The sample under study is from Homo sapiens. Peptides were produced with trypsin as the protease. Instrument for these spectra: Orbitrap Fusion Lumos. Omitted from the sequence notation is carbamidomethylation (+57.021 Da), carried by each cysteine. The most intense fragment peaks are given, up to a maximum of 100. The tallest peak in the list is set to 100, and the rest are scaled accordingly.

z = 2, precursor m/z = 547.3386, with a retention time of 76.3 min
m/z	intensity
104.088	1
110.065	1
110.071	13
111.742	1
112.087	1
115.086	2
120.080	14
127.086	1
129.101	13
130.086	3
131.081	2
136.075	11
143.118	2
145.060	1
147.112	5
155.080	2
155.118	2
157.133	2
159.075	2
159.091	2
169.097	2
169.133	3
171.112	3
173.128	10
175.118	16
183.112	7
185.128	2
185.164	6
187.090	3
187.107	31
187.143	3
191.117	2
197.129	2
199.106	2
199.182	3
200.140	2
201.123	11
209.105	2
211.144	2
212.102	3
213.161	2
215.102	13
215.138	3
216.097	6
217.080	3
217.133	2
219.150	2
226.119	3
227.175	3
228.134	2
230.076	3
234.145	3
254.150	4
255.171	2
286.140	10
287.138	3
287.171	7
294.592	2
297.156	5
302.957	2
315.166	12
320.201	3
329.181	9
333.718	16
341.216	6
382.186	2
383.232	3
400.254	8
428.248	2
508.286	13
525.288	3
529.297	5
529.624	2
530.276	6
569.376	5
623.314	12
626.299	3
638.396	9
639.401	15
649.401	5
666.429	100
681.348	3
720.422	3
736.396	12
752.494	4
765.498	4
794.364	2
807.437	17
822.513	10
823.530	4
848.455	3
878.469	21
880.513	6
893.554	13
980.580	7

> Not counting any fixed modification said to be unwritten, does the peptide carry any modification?
None to report.

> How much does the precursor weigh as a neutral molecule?
From (m/z − 1.00728) × 2 we get 1092.663 Da.

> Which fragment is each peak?
175.118 (y1 +R); 569.376 (y5); 666.429 (y6 +P); 333.718 (y6^2); 765.498 (y7 +V); 822.513 (y8 +G); 893.554 (y9 +A); 980.580 (y10 +S); 201.123 (b2 +LS); 329.181 (b4 +AG); 428.248 (b5 +V); 649.401 (y6-NH3); 183.112 (b2-H2O); 254.150 (b3-H2O); 173.128 (a2); 400.254 (a5); 216.097 (int SAG); 228.134 (int AGV); 315.166 (int SAGV); 112.087 (imm(R-NH3))

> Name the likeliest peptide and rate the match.
1) LSAGVPPLAIR [99%]

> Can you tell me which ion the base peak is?
m/z 666.429 is identified as y6, representing the last 6 residues (PPLAIR), charge 1+.

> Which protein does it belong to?
Plexin-B3 (PLXNB3, Q9ULL4), residues 196 to 206.

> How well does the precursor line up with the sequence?
Calc. m/z 547.3400, error -2.6 ppm.